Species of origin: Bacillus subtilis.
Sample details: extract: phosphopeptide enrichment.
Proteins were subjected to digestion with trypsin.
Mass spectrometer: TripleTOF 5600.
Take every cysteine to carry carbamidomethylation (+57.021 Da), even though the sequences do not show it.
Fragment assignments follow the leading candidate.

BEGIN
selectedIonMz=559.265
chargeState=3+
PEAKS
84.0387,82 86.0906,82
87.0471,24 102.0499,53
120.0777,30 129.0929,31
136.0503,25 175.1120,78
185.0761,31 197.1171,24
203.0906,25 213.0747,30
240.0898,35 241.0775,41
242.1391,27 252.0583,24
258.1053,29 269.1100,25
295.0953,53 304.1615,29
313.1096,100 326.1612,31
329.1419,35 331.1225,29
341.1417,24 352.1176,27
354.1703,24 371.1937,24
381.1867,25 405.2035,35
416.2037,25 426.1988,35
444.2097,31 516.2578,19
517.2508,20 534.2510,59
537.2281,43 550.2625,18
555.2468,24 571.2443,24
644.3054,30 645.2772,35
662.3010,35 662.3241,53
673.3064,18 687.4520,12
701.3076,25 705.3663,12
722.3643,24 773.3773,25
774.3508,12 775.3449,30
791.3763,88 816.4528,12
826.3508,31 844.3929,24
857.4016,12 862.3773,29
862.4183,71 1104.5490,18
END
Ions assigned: 304.16 y2+ +ER, 405.20 y3+ +T, 534.25 y4+ +E, 662.30 y5+ +Q, 862.38 y7+ +AE, 331.12 b3+ +ESN, 444.21 b4+ +L, 701.31 b6+ +QE, 644.31 y5-H2O+, 645.28 y5-NH3+, 844.39 y7-H2O+, 313.11 b3-H2O+, 426.20 b4-H2O+, 555.25 b5-NH3+, 329.14 int(AEQ), 371.19 int(LQE)
What it could be:
  ESNLQEIAEQETER | 0.99
Modifications: none | Chemical formula: C67H110N20O30 | Theoretical neutral mass: 1674.7697 Da | Explained intensity: 29% | Cleavages seen: 8 of 13 | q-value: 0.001 | Taxon: Bacillus subtilis | Residues whose order the peaks leave open: E1-N3, Q5-E6, A8-E9, E13-R14